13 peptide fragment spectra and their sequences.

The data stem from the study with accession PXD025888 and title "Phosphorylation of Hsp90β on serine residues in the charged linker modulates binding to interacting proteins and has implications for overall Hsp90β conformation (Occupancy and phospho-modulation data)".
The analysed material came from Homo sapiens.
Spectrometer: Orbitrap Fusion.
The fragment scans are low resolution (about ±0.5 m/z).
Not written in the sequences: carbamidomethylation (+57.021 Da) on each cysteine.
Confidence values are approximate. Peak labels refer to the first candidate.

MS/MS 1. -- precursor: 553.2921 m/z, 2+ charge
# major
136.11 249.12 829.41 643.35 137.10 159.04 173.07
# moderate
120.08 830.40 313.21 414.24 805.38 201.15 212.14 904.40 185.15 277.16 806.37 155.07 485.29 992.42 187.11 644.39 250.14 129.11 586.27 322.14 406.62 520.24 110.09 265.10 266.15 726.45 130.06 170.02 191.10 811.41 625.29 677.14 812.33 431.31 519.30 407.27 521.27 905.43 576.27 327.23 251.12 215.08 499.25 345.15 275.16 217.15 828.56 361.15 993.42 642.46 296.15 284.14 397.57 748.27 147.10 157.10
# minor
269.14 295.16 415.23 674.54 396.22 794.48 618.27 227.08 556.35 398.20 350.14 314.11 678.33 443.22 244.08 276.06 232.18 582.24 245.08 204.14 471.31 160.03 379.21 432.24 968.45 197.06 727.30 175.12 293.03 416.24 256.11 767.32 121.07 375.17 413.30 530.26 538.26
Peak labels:
mz,ion
136.11,imm. Y
155.07,y1
159.04,imm. W
212.14,y2
249.12,a2
277.16,b2
295.16,y3-H2O
296.15,y3-NH3
313.21,y3
322.14,y7(2+)
396.22,y4-H2O
414.24,y4
485.29,y5
520.24,b4
586.27,y6
625.29,y7-H2O
643.35,y7
644.39,y7 13C
811.41,y8-H2O
829.41,y8
830.40,y8 13C
992.42,y9
993.42,y9 13C
Best candidate: IYWGTATTGK(+8) (confidence 99%)
Precursor error: +0.1 ppm | Protein match: Tyrosine--tRNA ligase, cytoplasmic (YARS1, P54577) | Taxon: Homo sapiens | Observed mass: 1104.570 Da | Stretches of unproven order: none

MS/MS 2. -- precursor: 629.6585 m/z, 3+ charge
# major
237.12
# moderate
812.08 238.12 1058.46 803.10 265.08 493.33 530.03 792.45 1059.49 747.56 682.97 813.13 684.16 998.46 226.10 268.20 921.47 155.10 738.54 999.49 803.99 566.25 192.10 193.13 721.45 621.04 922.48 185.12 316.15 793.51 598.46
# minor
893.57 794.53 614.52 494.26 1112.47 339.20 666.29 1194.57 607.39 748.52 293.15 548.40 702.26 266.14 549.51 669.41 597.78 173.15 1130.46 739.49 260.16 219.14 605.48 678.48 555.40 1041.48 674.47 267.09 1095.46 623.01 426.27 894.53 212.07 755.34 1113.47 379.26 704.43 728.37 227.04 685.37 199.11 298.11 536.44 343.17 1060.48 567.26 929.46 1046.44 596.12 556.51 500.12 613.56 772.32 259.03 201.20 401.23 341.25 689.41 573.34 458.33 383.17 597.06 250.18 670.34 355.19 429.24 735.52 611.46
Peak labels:
mz,ion
155.10,y1
237.12,a2
250.18,y2-H2O
265.08,b2
268.20,y2
379.26,y3-NH3
493.33,y4
494.26,y4 13C
530.03,y9(2+)
597.78,y10(2+)
607.39,y5
682.97,y12(2+)
721.45,y6
747.56,y13(2+)
792.45,y7
793.51,y7 13C
803.10,y14-H2O(2+)
812.08,y14(2+)
921.47,y8
922.48,y8 13C
1058.46,y9
1059.49,y9 13C
1095.46,b9
1194.57,y10
Best candidate: TYEEGLK(+8)HEANNPQLK(+8) (confidence 99%)
Precursor error: +1.7 ppm | Protein match: Stress-induced-phosphoprotein 1 (STIP1, P31948) | Taxon: Homo sapiens | Observed mass: 1885.954 Da | Stretches of unproven order: T1-Y2, G5-L6, P13-Q14

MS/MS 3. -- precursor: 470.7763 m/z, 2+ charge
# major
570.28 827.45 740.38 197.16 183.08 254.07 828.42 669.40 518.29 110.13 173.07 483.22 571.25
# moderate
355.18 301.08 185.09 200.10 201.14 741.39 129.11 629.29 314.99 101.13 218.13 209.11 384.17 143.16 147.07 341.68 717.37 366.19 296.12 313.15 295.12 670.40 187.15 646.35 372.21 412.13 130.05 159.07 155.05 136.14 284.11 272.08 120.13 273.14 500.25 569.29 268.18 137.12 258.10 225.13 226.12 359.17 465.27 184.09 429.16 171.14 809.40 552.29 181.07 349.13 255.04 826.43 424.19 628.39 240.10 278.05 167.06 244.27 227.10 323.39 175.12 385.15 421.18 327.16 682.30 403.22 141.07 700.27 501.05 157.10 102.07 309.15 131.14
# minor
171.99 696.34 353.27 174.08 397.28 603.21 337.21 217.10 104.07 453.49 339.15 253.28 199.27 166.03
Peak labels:
mz,ion
167.06,y1-H2O
173.07,a2
183.08,b2-H2O
185.09,y1
201.14,b2
254.07,b3-H2O
272.08,b3
483.22,y4
552.29,y5-H2O
570.28,y5
669.40,y6
670.40,y6 13C
740.38,y7
741.39,y7 13C
809.40,y8-H2O
827.45,y8
828.42,y8 13C
Best candidate: ISAVSLANR(+10) (confidence 99%)
Precursor error: +0.4 ppm | Protein match: ATP-dependent RNA helicase DHX29 (DHX29, Q7Z478) | Taxon: Homo sapiens | Observed mass: 939.538 Da | Stretches of unproven order: L6-N8

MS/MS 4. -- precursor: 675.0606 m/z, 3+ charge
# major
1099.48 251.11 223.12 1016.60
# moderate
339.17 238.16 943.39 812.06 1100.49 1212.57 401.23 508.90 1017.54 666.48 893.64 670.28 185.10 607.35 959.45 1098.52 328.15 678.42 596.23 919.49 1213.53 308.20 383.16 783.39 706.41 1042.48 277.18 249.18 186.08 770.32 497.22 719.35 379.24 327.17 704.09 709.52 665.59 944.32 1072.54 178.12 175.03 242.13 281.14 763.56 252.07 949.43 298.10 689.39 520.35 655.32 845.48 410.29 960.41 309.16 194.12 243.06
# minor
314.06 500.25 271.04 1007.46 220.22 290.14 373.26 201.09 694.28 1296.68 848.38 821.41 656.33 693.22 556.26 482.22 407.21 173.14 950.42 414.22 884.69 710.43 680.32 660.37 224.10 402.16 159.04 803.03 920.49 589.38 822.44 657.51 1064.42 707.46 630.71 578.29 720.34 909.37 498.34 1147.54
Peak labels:
mz,ion
238.16,b2
242.13,y2
339.17,y3
373.26,a3
383.16,b3-H2O
401.23,b3
402.16,b3 13C
410.29,y4
497.22,y5
508.90,y10(2+)
578.29,y6-H2O
596.23,y6
763.56,y15(2+)
812.06,y16(2+)
893.64,y17(2+)
919.49,y9
920.49,y9 13C
1007.46,b9
1016.60,y10
1017.54,y10 13C
Best candidate: TK(+8)YPTQSGK(+8)PPLLVSAPSK(+8) (confidence 99%)
Precursor error: +1.2 ppm | Protein match: ATP-dependent RNA helicase DDX24 (DDX24, Q9GZR7) | Taxon: Homo sapiens | Observed mass: 2022.160 Da | Stretches of unproven order: T1-K2, T5-K9, P11-L13, S18-K19

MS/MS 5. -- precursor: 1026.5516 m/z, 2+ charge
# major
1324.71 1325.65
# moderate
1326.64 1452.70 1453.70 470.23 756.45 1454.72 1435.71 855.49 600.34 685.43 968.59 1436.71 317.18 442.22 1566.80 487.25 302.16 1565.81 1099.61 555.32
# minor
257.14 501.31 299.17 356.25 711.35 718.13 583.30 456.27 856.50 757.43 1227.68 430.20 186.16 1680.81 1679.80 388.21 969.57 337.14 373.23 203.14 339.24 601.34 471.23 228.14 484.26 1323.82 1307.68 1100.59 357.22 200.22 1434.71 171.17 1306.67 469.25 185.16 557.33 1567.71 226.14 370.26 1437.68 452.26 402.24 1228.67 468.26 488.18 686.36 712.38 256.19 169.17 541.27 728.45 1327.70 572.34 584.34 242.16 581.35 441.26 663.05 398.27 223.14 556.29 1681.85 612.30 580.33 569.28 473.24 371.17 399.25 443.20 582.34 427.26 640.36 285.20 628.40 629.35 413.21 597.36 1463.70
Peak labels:
mz,ion
171.17,b2
185.16,y1
256.19,y2
302.16,b3
373.23,b4
456.27,y4
469.25,b5-H2O
470.23,b5-NH3
471.23,b5-NH3 13C
487.25,b5
488.18,b5 13C
557.33,y5
572.34,a6
583.30,b6-NH3
584.34,b6-NH3 13C
600.34,b6
601.34,b6 13C
628.40,y6
685.43,y7
686.36,y7 13C
711.35,b7-NH3
712.38,b7-NH3 13C
728.45,b7
756.45,y8
757.43,y8 13C
855.49,y9
856.50,y9 13C
968.59,y10
969.57,y10 13C
1099.61,y11
1100.59,y11 13C
1227.68,y12
1228.67,y12 13C
1306.67,y13-H2O
1307.68,y13-NH3
1324.71,y13
1325.65,y13 13C
1434.71,y14-H2O
1435.71,y14-NH3
1436.71,y14-NH3 13C
1452.70,y14
1453.70,y14 13C
1565.81,y15
1566.80,y15 13C
Best candidate: VAMANIQPQMLVAGATSIAR(+10) (confidence 99%)
Precursor error: -0.4 ppm | Protein match: Vinculin (VCL, P18206) | Taxon: Homo sapiens | Observed mass: 2051.089 Da | Stretches of unproven order: V1-A2, S17-I18

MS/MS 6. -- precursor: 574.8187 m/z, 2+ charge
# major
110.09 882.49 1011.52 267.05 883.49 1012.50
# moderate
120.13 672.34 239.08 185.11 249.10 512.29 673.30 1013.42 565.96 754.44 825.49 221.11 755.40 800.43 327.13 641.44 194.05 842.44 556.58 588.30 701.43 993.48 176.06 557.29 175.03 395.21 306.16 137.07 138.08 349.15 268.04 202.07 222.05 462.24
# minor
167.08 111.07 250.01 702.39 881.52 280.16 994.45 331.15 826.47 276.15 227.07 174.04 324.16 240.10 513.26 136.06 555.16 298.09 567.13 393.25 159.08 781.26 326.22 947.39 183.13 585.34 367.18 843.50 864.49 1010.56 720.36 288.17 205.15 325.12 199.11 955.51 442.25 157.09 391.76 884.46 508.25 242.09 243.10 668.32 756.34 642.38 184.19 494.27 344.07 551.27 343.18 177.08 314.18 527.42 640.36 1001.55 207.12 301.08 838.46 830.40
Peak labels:
mz,ion
167.08,y1-H2O
185.11,y1
239.08,a2
249.10,b2-H2O
267.05,b2
280.16,y2-H2O
298.09,y2
306.16,b3-H2O
324.16,b3
367.18,a4
393.25,y3-H2O
395.21,b4
494.27,y4-H2O
508.25,b5
512.29,y4
513.26,y4 13C
565.96,precursor-H2O(2+)
641.44,y5
642.38,y5 13C
720.36,b7-H2O
754.44,y6
825.49,y7
826.47,y7 13C
864.49,y8-H2O
882.49,y8
883.49,y8 13C
993.48,y9-H2O
1011.52,y9
1012.50,y9 13C
Best candidate: HEGALETLLR(+10) (confidence 99%)
Precursor error: +0.3 ppm | Protein match: Programmed cell death 6-interacting protein (PDCD6IP, Q8WUM4) | Taxon: Homo sapiens | Observed mass: 1147.623 Da | Stretches of unproven order: T7-L8

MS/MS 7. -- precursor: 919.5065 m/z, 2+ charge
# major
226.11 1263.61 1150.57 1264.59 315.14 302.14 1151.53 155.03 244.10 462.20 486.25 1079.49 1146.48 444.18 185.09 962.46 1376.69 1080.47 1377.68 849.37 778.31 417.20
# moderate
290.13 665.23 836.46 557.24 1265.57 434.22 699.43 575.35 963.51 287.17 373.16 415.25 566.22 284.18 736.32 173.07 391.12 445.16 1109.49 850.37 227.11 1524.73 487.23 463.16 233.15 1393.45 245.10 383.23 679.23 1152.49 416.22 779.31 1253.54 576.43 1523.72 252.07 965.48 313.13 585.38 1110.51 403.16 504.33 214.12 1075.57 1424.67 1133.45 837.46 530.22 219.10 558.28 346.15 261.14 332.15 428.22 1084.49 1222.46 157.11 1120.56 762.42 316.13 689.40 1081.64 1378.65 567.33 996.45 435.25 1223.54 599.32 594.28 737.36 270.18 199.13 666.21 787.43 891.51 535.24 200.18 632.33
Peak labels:
mz,ion
155.03,y1 or b2-H2O
173.07,b2
226.11,b3-H2O
244.10,b3
284.18,y2-H2O
287.17,a4
302.14,y2
315.14,b4
415.25,y3
434.22,a5
444.18,b5-H2O
462.20,b5
463.16,b5 13C
486.25,y4
487.23,y4 13C
557.24,b6-H2O
575.35,b6
585.38,y5
632.33,y11(2+)
699.43,y6
762.42,y13(2+)
836.46,y7
837.46,y7 13C
965.48,y8
1079.49,y9
1080.47,y9 13C
1150.57,y10
1151.53,y10 13C
1253.54,b12
1263.61,y11
1264.59,y11 13C
1376.69,y12
1377.68,y12 13C
1523.72,y13
1524.73,y13 13C
Best candidate: ATAAFILANEHNVALFK(+8) (confidence 99%)
Precursor error: +0.4 ppm | Protein match: Importin-5 (IPO5, O00410) | Taxon: Homo sapiens | Observed mass: 1836.998 Da | Stretches of unproven order: A1-T2, F16-K17

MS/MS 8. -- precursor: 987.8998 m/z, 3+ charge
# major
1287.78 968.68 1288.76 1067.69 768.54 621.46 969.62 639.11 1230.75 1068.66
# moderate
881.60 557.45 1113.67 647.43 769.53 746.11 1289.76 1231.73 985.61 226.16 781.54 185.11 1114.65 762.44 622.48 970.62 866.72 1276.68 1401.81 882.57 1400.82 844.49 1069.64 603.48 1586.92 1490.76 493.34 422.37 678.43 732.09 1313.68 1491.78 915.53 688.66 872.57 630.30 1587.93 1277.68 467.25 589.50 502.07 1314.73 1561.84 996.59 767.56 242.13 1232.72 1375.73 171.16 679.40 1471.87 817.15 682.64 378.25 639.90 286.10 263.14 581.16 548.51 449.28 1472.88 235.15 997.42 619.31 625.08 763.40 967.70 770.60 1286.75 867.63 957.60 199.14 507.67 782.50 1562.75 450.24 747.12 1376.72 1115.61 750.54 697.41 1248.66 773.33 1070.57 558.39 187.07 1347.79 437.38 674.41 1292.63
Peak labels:
mz,ion
171.16,a2
185.11,y1
199.14,b2
422.37,b4
493.34,b9(2+)
557.45,b10(2+)
603.48,y5-H2O
621.46,y5
622.48,y5 13C
639.11,b11(2+)
647.43,b6
688.66,b12(2+)
746.11,b13(2+)
750.54,y6-H2O
768.54,y6
769.53,y6 13C
781.54,b14(2+)
844.49,a8
866.72,b16(2+)
872.57,b8
881.60,y7
882.57,y7 13C
957.60,a9
968.68,y8
969.62,y8 13C
985.61,b9
1067.69,y9
1068.66,y9 13C
1113.67,b10
1114.65,b10 13C
1230.75,y10
1231.73,y10 13C
1276.68,b11
1277.68,b11 13C
1287.78,y11
1288.76,y11 13C
1347.79,a12
1375.73,b12
1376.72,b12 13C
1400.82,y12
1471.87,y13
1490.76,b13
1491.78,b13 13C
1561.84,b14
1562.75,b14 13C
1586.92,y14
1587.93,y14 13C
Best candidate: VVGR(+10)PQPQLQYVDALGYVSLFPLLLR(+10) (confidence 99%)
Precursor error: +0.7 ppm | Protein match: Mannosyl-oligosaccharide glucosidase (MOGS, Q13724) | Taxon: Homo sapiens | Observed mass: 2960.678 Da | Stretches of unproven order: G3-R4, P5-Q6, P7-Q8, P22-L25

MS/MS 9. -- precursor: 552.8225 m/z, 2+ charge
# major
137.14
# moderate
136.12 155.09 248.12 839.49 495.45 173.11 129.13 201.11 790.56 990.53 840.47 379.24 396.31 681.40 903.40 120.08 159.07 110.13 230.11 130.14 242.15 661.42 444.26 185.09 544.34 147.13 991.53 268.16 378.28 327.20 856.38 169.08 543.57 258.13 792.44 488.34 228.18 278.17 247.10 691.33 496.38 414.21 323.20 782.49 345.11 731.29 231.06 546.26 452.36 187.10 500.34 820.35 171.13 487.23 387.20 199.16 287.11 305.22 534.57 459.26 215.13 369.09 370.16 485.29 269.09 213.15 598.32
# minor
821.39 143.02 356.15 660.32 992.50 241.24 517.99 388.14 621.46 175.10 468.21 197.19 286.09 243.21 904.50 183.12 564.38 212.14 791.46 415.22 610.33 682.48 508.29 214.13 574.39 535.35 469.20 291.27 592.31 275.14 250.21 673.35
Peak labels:
mz,ion
137.14,y1-H2O
155.09,y1
159.07,imm. W
248.12,b2-H2O
250.21,y2-H2O
268.16,y2
305.22,b3-H2O
323.20,b3
378.28,y3-H2O
379.24,y3-NH3
396.31,y3
495.45,y4
496.38,y4 13C
592.31,b5-H2O
610.33,b5
681.40,y5
682.48,y5 13C
691.33,b6-H2O
782.49,y6
839.49,y7
840.47,y7 13C
Best candidate: EK(+8)GTWVQLK(+8) (confidence 99%)
Precursor error: -0.5 ppm | Protein match: Large ribosomal subunit protein eL21 (RPL21, P46778) | Taxon: Homo sapiens | Observed mass: 1103.630 Da | Stretches of unproven order: E1-K2

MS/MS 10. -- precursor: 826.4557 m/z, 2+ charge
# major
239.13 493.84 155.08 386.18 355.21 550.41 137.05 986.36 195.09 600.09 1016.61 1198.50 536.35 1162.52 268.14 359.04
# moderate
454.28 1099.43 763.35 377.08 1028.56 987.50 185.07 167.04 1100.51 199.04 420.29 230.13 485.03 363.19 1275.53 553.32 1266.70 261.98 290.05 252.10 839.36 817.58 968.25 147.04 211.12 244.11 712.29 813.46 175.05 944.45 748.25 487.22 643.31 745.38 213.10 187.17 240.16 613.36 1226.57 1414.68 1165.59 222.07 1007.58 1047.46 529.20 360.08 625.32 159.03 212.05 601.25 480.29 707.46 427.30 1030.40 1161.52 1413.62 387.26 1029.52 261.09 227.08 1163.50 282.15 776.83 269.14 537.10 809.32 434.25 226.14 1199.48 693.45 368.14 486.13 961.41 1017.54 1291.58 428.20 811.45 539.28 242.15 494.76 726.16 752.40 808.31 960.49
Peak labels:
mz,ion
137.05,y1-H2O
155.08,y1
211.12,a2
239.13,b2
268.14,y2
355.21,y3
368.14,b3-H2O
386.18,b3
387.26,b3 13C
454.28,y4
487.22,b4
493.84,b8(2+)
536.35,y5-NH3
550.41,b9(2+)
553.32,y5
707.46,y12(2+)
813.46,y7
817.58,precursor-H2O(2+)
839.36,b7
986.36,b8
987.50,b8 13C
1028.56,y9
1029.52,y9 13C
1099.43,b9
1100.51,b9 13C
1165.59,y10
1198.50,b10
1199.48,b10 13C
1266.70,y11
1413.62,y12
1414.68,y12 13C
Best candidate: THFTHSQFIVVSLK(+8) (confidence 99%)
Precursor error: -0.3 ppm | Protein match: Structural maintenance of chromosomes protein 2 (SMC2, O95347) | Taxon: Homo sapiens | Observed mass: 1650.897 Da | Stretches of unproven order: T1-H2, S6-Q7

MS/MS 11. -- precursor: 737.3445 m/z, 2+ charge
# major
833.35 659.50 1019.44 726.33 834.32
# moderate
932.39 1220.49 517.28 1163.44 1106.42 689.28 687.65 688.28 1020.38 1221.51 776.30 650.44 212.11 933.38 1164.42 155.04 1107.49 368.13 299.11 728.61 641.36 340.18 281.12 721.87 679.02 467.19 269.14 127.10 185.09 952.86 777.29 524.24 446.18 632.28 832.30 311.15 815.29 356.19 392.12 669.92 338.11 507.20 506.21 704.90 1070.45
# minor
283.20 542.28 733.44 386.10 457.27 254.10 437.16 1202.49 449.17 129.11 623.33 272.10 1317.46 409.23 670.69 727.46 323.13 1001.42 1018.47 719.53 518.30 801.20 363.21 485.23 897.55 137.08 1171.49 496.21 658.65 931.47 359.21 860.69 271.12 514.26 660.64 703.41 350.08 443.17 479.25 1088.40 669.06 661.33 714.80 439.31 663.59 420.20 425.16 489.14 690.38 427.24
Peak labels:
mz,ion
129.11,a2
185.09,y1
272.10,y2
283.20,a4
311.15,b4
340.18,a5
350.08,b5-H2O
359.21,y3
368.13,b5
427.24,a6
437.16,b6-H2O
446.18,y4
514.26,a7
517.28,y5
518.30,y5 13C
524.24,b7-H2O
542.28,b7
623.33,b8-H2O
632.28,y6
641.36,b8
650.44,y15-H2O(2+)
659.50,y15(2+)
687.65,y16(2+)
689.28,y7
690.38,y7 13C
728.61,precursor-H2O(2+)
776.30,y8
777.29,y8 13C
815.29,y9-H2O
833.35,y9
834.32,y9 13C
932.39,y10
933.38,y10 13C
1001.42,y11-H2O
1019.44,y11
1020.38,y11 13C
1088.40,y12-H2O
1106.42,y12
1107.49,y12 13C
1163.44,y13
1164.42,y13 13C
1220.49,y14
1221.51,y14 13C
Best candidate: VGPGGSSVGSGDASSSR(+10) (confidence 99%)
Precursor error: +0.9 ppm | Protein match: E3 ubiquitin-protein ligase TRIM41 (TRIM41, Q8WV44) | Taxon: Homo sapiens | Observed mass: 1472.674 Da | Stretches of unproven order: none

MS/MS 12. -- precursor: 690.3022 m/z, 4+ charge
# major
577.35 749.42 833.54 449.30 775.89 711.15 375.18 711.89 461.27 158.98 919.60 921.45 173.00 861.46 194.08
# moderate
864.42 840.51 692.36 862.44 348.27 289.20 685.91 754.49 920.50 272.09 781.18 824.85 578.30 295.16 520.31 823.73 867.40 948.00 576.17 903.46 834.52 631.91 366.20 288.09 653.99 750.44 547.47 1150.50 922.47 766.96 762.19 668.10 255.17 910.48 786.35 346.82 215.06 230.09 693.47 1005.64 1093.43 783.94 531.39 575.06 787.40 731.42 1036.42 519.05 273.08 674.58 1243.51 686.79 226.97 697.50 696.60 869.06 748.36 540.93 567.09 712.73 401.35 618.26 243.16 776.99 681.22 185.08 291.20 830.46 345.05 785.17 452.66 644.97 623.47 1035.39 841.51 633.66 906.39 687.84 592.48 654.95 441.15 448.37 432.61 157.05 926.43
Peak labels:
mz,ion
158.98,b2
272.09,b3
291.20,y2
348.27,y3
375.18,y8(2+)
449.30,y4
461.27,y10(2+)
520.31,y5
577.35,y6
578.30,y6 13C
692.36,y7
693.47,y7 13C
711.15,b12(2+)
731.42,y8-H2O
749.42,y8
750.44,y8 13C
775.89,b13(2+)
833.54,b14(2+)
864.42,y9
903.46,y10-H2O
906.39,y18(2+)
919.60,b16(2+)
921.45,y10
922.47,y10 13C
948.00,b17(2+)
1005.64,b18(2+)
1036.42,y11
1093.43,y12
Best candidate: SALEDK(+8)ER(+10)DEDDEDGDGDGDGATGK(+8)K(+8) (confidence 99%)
Precursor error: +0.4 ppm | Protein match: Methionine aminopeptidase 2 (METAP2, P50579) | Taxon: Homo sapiens | Observed mass: 2757.180 Da | Stretches of unproven order: S1-A2, E4-R8, D9-D12

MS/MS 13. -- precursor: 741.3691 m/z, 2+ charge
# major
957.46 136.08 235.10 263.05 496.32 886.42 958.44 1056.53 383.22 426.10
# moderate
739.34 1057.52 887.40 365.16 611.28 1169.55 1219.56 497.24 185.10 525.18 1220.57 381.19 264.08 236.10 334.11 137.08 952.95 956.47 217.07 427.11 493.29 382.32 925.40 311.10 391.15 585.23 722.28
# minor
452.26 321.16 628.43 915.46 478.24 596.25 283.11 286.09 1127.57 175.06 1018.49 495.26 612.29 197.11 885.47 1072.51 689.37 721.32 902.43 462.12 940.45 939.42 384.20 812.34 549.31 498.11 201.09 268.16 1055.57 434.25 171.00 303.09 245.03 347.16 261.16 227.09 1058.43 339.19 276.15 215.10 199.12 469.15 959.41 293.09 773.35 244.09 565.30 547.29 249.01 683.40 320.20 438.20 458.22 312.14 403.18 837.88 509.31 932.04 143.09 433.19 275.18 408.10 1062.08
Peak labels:
mz,ion
136.08,imm. Y
185.10,y1
235.10,a2
245.03,b2-H2O
263.05,b2
268.16,y2-H2O
286.09,y2
365.16,y3-H2O
383.22,y3
384.20,y3 13C
408.10,b3-H2O
426.10,b3
427.11,b3 13C
478.24,y4-H2O
496.32,y4
525.18,b4
596.25,b5
611.28,y5
612.29,y5 13C
721.32,y6-H2O
722.28,y6-NH3
739.34,y6
886.42,y7
887.40,y7 13C
939.42,y8-H2O
940.45,y8-NH3
957.46,y8
958.44,y8 13C
1056.53,y9
1057.52,y9 13C
1219.56,y10
1220.57,y10 13C
Best candidate: DFYVAFQDLPTR(+10) (confidence 99%)
Precursor error: +0.7 ppm | Protein match: DNA replication licensing factor MCM6 (MCM6, Q14566) | Taxon: Homo sapiens | Observed mass: 1480.724 Da | Stretches of unproven order: D1-F2